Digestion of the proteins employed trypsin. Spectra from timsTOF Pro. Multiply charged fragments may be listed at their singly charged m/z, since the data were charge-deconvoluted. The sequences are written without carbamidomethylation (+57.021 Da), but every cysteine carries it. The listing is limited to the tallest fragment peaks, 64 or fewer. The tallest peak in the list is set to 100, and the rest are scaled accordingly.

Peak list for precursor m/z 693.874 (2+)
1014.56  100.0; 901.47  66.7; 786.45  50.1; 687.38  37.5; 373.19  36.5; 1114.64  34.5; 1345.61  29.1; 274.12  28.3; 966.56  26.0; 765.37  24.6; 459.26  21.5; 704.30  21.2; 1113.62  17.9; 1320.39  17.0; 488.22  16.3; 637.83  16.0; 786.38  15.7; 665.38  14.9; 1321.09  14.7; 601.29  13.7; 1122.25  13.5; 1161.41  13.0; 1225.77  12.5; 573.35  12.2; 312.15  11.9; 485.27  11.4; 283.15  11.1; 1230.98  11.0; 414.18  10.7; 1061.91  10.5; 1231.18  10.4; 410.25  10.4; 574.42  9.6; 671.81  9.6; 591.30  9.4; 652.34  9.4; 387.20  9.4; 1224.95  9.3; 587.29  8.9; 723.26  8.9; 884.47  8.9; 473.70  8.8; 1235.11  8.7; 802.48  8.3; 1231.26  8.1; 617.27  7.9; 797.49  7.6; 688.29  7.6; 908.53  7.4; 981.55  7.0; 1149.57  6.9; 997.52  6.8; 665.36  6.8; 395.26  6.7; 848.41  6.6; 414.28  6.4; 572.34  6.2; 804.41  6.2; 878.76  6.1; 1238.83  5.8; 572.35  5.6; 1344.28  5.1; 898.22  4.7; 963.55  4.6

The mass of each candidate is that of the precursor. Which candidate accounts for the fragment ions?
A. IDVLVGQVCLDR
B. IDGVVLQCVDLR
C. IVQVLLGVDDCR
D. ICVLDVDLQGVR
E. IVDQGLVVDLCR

Answer: D (ICVLDVDLQGVR). Series b and y, matched ions: 0 for A, 0 for B, 0 for C, 10 for D and 0 for E.

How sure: very strong, 99%
Annotation: 1014.56 y9; 901.47 y8; 786.45 y7; 687.38 y6; 373.19 b3; 274.12 b2; 459.26 y4; 1113.62 y10; 488.22 internal-CVLD; 601.29 b5; 997.52 y9-NH3; 572.35 y5